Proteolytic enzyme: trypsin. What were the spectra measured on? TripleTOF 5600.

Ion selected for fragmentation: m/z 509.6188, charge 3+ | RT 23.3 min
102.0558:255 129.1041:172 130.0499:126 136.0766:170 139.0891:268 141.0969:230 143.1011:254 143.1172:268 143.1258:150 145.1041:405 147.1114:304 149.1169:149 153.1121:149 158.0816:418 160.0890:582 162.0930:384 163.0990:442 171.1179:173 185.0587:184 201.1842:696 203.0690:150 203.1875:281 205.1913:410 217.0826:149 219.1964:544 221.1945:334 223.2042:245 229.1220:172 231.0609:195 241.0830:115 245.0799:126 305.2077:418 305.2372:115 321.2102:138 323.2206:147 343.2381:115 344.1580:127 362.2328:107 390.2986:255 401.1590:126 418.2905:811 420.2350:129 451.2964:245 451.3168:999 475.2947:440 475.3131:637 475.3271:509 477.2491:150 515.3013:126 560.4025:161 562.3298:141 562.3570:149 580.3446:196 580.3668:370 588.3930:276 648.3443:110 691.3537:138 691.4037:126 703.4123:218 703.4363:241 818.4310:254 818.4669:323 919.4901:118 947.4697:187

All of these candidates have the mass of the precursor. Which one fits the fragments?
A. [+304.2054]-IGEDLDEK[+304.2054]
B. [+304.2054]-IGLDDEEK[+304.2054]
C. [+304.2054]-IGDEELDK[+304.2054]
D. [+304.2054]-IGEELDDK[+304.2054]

B: [+304.2054]-IGLDDEEK[+304.2054].

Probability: 0.99
Explained peaks: E immonium = 102.0558 | a1 = 390.2986 | b1 = 418.2905 | y1 = 451.3168 | b2 = 475.3131 | a3 = 560.4025 | y2-18 = 562.3570 | y2 = 580.3668 | b3 = 588.3930 | y3-18 = 691.4037 | b4 = 703.4363 | b5 = 818.4669